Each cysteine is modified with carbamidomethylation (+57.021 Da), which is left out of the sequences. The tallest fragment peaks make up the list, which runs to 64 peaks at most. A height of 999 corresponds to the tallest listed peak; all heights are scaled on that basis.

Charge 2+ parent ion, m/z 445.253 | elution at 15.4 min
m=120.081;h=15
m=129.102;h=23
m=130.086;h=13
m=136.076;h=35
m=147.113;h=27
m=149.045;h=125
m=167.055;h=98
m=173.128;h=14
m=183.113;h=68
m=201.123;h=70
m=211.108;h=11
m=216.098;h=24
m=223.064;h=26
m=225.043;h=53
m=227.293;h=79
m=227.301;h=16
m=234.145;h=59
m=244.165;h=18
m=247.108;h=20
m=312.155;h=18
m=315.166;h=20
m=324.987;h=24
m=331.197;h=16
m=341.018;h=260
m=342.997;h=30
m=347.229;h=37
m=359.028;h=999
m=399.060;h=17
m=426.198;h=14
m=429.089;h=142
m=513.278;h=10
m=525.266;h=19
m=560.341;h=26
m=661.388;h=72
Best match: EVTNVISK - high
Theoretical neutral mass: 888.4916 Da; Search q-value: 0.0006; Taxon: Homo sapiens; Neutral mass: 888.491 Da; Order taken from the database: E1-V2, N4-V5
Ion assignments: {"661.39": "y6", "201.12": "a2", "234.15": "y2", "347.23": "y3", "147.11": "y1", "560.34": "y5", "129.10": "y1-18", "525.27": "b5-18", "312.16": "b3-18", "331.20": "y6^2", "426.20": "b4-18", "130.09": "y1-17", "211.11": "b2-18"}

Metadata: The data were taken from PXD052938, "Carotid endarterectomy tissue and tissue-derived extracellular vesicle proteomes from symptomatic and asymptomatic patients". Species: Homo sapiens. Cleavage enzyme: trypsin. Instrument used: Orbitrap Exploris 480. Fragmentation used: HCD.